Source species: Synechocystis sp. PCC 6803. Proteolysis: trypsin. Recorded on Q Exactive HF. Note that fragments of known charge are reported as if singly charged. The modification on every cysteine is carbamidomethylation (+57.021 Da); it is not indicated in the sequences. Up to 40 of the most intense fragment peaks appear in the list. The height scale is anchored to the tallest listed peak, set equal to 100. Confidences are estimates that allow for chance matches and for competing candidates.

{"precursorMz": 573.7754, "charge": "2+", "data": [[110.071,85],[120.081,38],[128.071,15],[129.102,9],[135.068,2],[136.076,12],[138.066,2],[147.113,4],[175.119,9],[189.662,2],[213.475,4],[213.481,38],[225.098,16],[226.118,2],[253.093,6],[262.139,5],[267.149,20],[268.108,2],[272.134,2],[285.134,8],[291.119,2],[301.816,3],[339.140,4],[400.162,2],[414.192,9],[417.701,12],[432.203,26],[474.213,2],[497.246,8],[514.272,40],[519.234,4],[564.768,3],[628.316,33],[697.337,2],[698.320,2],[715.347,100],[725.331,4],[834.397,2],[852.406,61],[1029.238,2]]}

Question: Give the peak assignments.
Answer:
- y1, 175.119
- y4, 514.272
- y5, 628.316
- y6, 715.347
- y7, 852.406
- b3, 432.203
- b4, 519.234
- y2-NH3, 272.134
- y4-NH3, 497.246
- y6-H2O, 697.337
- y6-NH3, 698.320
- y7-H2O, 834.397
- y7-H2O++, 417.701
- b3-H2O, 414.192
- a2, 267.149
- p-H2O++, 564.768
- internal-HS, 225.098
- internal-PQ, 226.118
- internal-FH, 285.134
- internal-HSN, 339.140
- imm. H, 110.071
- imm. F, 120.081

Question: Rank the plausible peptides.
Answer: FFHSNPQNR
Probability: 99%

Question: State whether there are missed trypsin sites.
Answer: Missed cleavages: none.